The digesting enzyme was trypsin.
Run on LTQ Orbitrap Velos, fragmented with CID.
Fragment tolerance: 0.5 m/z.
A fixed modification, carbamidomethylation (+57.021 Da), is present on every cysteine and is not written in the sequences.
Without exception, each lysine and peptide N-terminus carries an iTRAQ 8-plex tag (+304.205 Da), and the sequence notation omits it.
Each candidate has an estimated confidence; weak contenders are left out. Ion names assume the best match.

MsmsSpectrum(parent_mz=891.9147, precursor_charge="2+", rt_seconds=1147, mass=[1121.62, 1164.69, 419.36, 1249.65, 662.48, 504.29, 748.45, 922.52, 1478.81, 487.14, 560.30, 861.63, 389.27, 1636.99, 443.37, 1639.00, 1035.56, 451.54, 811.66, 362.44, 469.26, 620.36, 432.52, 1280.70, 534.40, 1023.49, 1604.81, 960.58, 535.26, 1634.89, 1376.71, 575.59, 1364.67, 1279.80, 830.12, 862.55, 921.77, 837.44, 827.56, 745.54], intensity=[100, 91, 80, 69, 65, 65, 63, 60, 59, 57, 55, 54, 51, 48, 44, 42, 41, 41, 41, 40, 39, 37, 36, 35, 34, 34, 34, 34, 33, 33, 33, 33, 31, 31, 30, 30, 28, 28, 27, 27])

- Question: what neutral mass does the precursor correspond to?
  Multiplying (m/z − 1.00728) by 2 gives a neutral mass of 1781.815 Da.

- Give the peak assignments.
  b1+	419.36
y4+	504.29
b2+	534.40
y6+	748.45
y7+	861.63
y7+ 13C	862.55
b5+	922.52
y8+	960.58
b6+	1035.56
b7+	1164.69
y10+	1249.65
b8+	1279.80
y11+	1364.67
b9-NH3+	1376.71

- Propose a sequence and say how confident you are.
  #1 NDECVLEDNSQR: 99%